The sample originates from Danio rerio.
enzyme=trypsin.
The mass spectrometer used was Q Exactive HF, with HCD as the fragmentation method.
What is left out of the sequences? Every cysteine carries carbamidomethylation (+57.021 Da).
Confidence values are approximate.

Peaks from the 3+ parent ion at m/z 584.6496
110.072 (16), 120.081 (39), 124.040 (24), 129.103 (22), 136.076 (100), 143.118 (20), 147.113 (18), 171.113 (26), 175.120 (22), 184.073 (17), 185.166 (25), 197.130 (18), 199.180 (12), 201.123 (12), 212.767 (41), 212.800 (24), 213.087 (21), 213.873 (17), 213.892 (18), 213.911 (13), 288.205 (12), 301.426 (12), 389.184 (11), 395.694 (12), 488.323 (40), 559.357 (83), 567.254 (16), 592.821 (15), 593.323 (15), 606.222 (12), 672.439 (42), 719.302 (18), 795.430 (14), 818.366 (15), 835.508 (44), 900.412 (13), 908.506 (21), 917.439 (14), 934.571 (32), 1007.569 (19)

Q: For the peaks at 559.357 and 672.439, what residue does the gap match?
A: Spacing 113.082 -> leucine or isoleucine (L/I), residue mass 113.084.

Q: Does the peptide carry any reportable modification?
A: Yes, report oxidation on M5.

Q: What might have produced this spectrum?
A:
#1 TNDQM[Oxidation]LVVYLASLIR	very strong

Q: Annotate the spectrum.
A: 136.076 (immonium Y); 175.120 (y1); 201.123 (internal SL); 288.205 (y2); 389.184 (internal QM[Oxidation]L); 488.323 (y4); 559.357 (y5); 606.222 (b5); 672.439 (y6); 719.302 (b6); 818.366 (b7); 835.508 (y7); 900.412 (b8-NH3); 917.439 (b8); 934.571 (y8)